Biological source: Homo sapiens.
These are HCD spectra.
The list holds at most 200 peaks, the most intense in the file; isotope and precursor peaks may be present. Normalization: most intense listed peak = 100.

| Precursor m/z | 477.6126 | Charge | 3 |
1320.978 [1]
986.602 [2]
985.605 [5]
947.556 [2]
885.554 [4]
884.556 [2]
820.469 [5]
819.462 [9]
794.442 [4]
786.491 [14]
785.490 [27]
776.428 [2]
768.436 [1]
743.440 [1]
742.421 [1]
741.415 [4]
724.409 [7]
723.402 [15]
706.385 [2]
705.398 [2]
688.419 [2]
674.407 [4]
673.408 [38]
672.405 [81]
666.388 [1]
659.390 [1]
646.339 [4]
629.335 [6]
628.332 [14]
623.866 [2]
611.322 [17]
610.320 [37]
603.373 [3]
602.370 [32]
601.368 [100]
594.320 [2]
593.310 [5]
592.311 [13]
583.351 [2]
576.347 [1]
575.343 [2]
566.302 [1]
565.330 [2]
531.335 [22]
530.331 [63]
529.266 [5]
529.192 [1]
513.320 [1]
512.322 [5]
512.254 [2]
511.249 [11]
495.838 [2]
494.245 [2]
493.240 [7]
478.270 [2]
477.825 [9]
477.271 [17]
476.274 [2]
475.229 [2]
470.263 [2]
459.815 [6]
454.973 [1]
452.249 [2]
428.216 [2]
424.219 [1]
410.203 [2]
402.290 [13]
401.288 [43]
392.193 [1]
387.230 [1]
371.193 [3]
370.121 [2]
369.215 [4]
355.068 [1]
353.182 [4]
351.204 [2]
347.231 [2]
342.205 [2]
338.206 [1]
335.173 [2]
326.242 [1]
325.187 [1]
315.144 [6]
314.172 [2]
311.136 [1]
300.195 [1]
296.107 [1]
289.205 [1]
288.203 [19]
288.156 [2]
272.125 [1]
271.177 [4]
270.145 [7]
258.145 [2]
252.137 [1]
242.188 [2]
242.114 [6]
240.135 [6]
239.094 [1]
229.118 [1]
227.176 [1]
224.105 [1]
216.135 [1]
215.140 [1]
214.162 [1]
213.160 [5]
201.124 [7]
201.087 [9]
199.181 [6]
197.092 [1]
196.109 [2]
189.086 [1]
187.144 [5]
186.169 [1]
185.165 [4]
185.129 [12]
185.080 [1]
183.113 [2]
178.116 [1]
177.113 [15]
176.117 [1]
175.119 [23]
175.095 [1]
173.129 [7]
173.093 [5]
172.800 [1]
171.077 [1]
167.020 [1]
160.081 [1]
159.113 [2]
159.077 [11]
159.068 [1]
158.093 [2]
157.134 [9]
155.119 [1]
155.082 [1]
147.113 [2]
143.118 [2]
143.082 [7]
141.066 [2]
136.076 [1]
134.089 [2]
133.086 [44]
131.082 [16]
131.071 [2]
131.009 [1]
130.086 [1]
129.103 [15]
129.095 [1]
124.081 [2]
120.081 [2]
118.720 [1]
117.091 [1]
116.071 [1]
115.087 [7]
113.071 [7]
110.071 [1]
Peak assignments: 175.12: y1 | 288.20: y2 | 401.29: y3 | 530.33: y4 | 601.37: y5 | 672.41: y6 | 785.49: y7 | 884.56: y8 | 985.61: y9 | 159.08: b2 | 646.34: b7 | 158.09: y1-NH3 | 271.18: y2-NH3 | 512.32: y4-H2O | 583.35: y5-H2O | 141.07: b2-H2O | 242.11: b3-H2O | 428.22: b5-H2O | 529.27: b6-H2O | 628.33: b7-H2O | 741.42: b8-H2O | 131.08: a2 | 115.09: internal AA-CO | 143.08: internal AA | 157.13: internal LA-CO | 171.08: internal TS-H2O | 173.09: internal AE-CO | 173.13: internal VT-CO | 183.11: internal VT-H2O | 185.13: internal LA | 185.17: internal VL-CO | 189.09: internal TS | 199.18: internal LL-CO | 201.09: internal AE | 201.12: internal VT | 213.16: internal VL | 227.18: internal LL | 270.15: internal TSV-H2O | 272.13: internal AAE | 288.16: internal TSV | 300.20: internal VTV | 314.17: internal AEL | 160.08: b2 isotope | 186.17: internal VL-CO isotope | 214.16: internal VL isotope | 289.21: y2 isotope | 402.29: y3 isotope | 513.32: y4-H2O isotope | 531.34: y4 isotope | 602.37: y5 isotope | 603.37: y5 2nd isotope | 629.34: b7-H2O isotope | 673.41: y6 isotope | 674.41: y6 2nd isotope | 742.42: b8-H2O isotope | 786.49: y7 isotope | 986.60: y9 isotope
Proposed sequence: GTTSVTVLAAELLR [0.99]
Modifications: none; Molecular formula: C62H111N17O21; Precursor mass error: +1.3 ppm; Backbone bonds with an ion: 10 of 13; Protein: T-complex protein 1 subunit beta (CCT2, P78371); Protein positions: 98-111; Order not shown by the fragments: G1-T2, T3-V5